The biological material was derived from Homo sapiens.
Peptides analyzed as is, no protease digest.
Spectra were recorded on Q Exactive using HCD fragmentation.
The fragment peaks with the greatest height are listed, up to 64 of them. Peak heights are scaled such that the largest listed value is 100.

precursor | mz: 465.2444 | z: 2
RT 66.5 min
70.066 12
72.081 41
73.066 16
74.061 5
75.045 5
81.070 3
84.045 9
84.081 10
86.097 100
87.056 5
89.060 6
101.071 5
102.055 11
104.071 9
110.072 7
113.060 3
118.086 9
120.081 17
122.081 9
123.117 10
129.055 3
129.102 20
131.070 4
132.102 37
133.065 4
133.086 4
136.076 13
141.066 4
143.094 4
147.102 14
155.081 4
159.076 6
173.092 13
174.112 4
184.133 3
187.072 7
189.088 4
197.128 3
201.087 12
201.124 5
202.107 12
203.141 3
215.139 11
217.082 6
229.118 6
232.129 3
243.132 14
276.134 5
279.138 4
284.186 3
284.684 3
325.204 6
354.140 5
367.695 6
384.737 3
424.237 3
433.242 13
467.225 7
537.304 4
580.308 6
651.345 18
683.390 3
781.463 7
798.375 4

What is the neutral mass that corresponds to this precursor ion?
Result 928.474 Da; calc: (m/z − 1.00728) × 2.

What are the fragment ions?
a1 74.061 | L/I immonium 86.097 | H immonium 110.072 | y1 132.102 | a2 189.088 | y2-CH4SO 215.139 | b2 217.082 | y2 279.138 | b3 354.140 | precursor-CH4SO^2 433.242 | b4 467.225 | b5 580.308 | b6 651.345 | b7 798.375

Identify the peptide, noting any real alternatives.
#1 TDHLIAM[+15.9949]L (fairly high, 90%)

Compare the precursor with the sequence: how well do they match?
With a calculated m/z of 465.2417, the error comes to +5.9 ppm.

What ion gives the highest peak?
The peak at m/z 86.097 belongs to L/I immonium, i.e. the immonium ion of leucine or isoleucine.

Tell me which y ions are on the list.
y1 and y2.

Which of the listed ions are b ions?
b2, b3, b4, b5, b6 and b7.